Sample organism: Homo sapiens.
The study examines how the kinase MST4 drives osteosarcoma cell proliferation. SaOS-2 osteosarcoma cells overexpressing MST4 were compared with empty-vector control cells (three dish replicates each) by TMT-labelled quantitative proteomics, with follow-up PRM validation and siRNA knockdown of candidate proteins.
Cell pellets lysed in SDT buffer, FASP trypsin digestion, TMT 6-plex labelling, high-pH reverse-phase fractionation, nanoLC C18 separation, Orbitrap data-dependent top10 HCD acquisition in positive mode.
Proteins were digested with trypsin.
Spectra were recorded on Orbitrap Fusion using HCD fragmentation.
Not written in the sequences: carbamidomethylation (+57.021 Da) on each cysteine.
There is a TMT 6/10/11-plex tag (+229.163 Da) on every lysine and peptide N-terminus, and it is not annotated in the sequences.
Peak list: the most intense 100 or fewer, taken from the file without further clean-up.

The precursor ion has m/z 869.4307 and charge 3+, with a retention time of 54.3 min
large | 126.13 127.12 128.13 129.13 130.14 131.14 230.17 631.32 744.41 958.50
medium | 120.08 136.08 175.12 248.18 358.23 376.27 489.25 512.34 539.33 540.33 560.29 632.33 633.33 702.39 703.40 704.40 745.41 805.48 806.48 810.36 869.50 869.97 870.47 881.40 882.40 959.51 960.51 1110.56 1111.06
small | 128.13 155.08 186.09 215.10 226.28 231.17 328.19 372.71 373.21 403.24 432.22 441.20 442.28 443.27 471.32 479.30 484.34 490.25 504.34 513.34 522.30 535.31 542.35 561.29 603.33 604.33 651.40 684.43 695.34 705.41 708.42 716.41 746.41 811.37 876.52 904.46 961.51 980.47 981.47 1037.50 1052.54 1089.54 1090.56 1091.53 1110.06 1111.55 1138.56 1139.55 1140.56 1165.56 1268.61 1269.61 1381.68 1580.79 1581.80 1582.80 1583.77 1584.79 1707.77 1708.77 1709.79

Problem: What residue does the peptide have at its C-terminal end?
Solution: Residue: lysine (K).

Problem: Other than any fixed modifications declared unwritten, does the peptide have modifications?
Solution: Modified: yes (deamidation on N5).

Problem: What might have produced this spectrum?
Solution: {"YAACN[Deamidated]AVGQMATDFAPGFQK": "99%"}

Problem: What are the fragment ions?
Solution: 230.17 = cleaved tag | 127.12 = tag reporter | 126.13 = tag reporter | 130.14 = tag reporter | 129.13 = tag reporter | 128.13 = tag reporter | 131.14 = tag reporter | 805.48 = y5 | 881.40 = b6 | 376.27 = y1 | 120.08 = Imm-F | 136.08 = Imm-Y | 810.36 = b5 | 806.48 = y5 M+1 | 882.40 = b6 M+1 | 980.47 = b7 | 504.34 = y2 | 708.42 = y4 | 231.17 = cleaved tag M+1 | 535.31 = b3 | 403.24 = y5++ | 1165.56 = b9 | 695.34 = b4 | 651.40 = y3 | 876.52 = y6 | 811.37 = b5 M+1 | 1037.50 = b8 | 981.47 = b7 M+1 | 128.13 = tag reporter

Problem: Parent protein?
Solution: Importin-5 (IPO5, O00410), residues 417 to 436.